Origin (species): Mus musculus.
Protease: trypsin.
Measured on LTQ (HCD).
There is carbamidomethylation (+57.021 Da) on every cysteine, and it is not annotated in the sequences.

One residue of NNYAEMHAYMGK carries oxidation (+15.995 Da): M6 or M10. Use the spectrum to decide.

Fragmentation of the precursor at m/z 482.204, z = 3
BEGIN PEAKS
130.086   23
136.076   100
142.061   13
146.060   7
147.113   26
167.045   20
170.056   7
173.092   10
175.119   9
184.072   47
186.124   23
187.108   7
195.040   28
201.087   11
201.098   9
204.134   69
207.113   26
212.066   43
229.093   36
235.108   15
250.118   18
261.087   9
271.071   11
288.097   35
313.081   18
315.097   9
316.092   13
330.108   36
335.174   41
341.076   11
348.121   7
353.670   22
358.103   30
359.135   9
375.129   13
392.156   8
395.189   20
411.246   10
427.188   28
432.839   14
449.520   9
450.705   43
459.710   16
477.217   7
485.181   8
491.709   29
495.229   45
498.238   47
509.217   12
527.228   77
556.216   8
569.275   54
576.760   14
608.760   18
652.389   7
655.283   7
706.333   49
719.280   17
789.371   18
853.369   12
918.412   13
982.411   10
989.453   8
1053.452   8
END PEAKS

Putting the modification on M6 matches y4 at 498.238, y5 at 569.275 and y6 at 706.333; putting it on M10 does not. The modification resides on M6; written in full, NNYAEM[Oxidation]HAYMGK.

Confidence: firm, 99%
Fragment annotation: 147.113 [y1 +K], 204.134 [y2 +G], 335.174 [y3 +M], 498.238 [y4 +Y], 569.275 [y5 +A], 706.333 [y6 +H], 353.670 [y6^2], 853.369 [y7 +M[Oxidation]], 427.188 [y7^2], 982.411 [y8 +E], 491.709 [y8^2], 1053.452 [y9 +A], 527.228 [y9^2], 608.760 [y10^2 +Y], 229.093 [b2 +NN], 392.156 [b3 +Y], 130.086 [y1-17], 186.124 [y2-18], 187.108 [y2-17], 789.371 [y7-64], 395.189 [y7-64^2], 918.412 [y8-64], 459.710 [y8-64^2], 989.453 [y9-64], 495.229 [y9-64^2], 576.760 [y10-64^2], 212.066 [b2-17], 375.129 [b3-17], 201.098 [a2], 173.092 [internal-AE-28], 201.087 [internal-AE], 207.113 [internal-YA-28], 235.108 [internal-YA], 348.121 [internal-AEM[Oxidation]], 485.181 [internal-AEM[Oxidation]H], 136.076 [Imm-Y]